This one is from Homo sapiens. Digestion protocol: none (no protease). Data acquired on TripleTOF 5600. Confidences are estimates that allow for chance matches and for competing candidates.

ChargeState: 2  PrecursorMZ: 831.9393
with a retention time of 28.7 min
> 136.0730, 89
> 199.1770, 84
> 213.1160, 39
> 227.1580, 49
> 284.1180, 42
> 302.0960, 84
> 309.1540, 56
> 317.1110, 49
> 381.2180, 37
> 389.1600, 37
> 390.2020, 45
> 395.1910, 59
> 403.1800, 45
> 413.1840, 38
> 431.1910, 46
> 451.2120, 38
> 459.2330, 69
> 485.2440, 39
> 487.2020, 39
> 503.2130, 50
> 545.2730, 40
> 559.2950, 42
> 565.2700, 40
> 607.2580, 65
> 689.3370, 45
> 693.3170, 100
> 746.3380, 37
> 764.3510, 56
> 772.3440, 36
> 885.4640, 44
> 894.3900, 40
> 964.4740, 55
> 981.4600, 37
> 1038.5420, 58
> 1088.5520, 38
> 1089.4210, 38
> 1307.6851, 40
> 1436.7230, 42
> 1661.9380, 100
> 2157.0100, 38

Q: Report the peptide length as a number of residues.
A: It has 15 residues.

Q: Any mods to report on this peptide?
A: None.

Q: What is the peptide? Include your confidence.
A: LIEETISIAMATKEN
Confidence: 99%

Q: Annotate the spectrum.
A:
199.1770 → a2+
390.2020 → y3+
485.2440 → b4+
545.2730 → y5-NH3+
693.3170 → y6+
746.3380 → y7-H2O+
764.3510 → y7+
964.4740 → y9+
1307.6851 → y12+
1436.7230 → y13+

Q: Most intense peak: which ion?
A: m/z 693.3170 is identified as y6+, representing the last 6 residues (MATKEN), charge 1+.